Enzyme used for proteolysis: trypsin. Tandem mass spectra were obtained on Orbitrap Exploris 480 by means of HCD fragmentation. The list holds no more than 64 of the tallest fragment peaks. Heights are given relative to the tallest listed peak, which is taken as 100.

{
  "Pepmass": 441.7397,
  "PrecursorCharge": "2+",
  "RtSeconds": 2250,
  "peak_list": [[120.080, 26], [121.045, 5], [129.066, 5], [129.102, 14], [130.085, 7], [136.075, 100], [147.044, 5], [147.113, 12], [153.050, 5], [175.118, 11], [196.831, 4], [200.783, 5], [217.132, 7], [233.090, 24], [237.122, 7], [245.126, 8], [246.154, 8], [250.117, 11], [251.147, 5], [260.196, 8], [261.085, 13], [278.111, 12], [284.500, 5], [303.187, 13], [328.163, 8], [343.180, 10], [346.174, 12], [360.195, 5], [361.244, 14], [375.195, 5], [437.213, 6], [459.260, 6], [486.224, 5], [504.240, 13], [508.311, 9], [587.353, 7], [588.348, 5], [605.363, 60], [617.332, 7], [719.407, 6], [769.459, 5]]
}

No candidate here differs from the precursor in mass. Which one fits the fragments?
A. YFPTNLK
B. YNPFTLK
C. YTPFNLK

Candidate B: YNPFTLK.

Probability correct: 99%
Identified fragments:
imm(F): 120.08
y1-H2O: 129.10
y1-NH3: 130.09
imm(Y): 136.08
y1: 147.11
internal PF-CO: 217.13
internal PF: 245.13
a2: 250.12
y2: 260.20
b2-NH3: 261.09
b2: 278.11
y5^2+: 303.19
internal PFT-H2O: 328.16
internal PFT: 346.17
y3: 361.24
internal PFTL: 459.26
y4: 508.31
y5-H2O: 587.35
y5: 605.36
y6: 719.41